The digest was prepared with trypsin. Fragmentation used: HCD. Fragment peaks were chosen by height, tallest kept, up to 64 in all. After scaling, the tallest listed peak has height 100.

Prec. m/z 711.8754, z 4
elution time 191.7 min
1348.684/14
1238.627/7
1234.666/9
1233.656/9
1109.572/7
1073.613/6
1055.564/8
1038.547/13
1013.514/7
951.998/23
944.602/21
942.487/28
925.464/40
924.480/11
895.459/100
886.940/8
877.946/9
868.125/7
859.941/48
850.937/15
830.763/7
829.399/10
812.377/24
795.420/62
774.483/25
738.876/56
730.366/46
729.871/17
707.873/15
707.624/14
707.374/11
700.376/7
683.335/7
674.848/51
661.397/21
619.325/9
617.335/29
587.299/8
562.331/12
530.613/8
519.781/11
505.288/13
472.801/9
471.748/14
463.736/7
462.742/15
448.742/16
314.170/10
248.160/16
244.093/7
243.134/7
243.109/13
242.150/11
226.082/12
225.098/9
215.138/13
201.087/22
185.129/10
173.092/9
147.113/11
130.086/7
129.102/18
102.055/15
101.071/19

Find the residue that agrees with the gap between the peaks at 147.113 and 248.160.
The difference is 101.047, which corresponds to threonine (T), residue mass 101.048.

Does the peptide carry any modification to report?
Yes; carbamidomethylation on C15.

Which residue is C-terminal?
Lysine, written K.

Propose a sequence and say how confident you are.
* QNLSKEELIAELQDC(cam)EGLIVRSATK [confident]

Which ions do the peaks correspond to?
101.071: a1+
102.055: immonium E
129.102: y1-H2O+
130.086: y1-NH3+
147.113: y1+
173.092: AT internal
185.129: IA internal
201.087: AE internal
215.138: EL-CO internal
225.098: b2-H2O+
226.082: b2-NH3+
242.150: LQ internal
243.109: b2+
243.134: EL internal
244.093: QD internal
248.160: y2+
314.170: IAE internal
462.742: b8-H2O++
471.748: b8++
472.801: y9++
519.781: b9-NH3++
530.613: y14+++
562.331: y5+
617.335: y11++
619.325: b11-H2O++
661.397: y6+
674.848: y12++
683.335: b6-NH3+
707.374: prec-H2O++++
707.624: prec-NH3++++
707.873: prec-NH3++++ isotope
729.871: y13-H2O++
730.366: y13-NH3++
738.876: y13++
774.483: y7+
795.420: y14++
812.377: b7-NH3+
829.399: b7+
850.937: y15-H2O++
859.941: y15++
868.125: y23+++
886.940: y16-NH3++
895.459: y16++
924.480: b8-H2O+
925.464: b8-NH3+
942.487: b8+
951.998: y17++
1038.547: b9-NH3+
1055.564: b9+
1109.572: b10-NH3+
1233.656: y11+
1234.666: y11+ isotope
1238.627: b11-NH3+
1348.684: y12+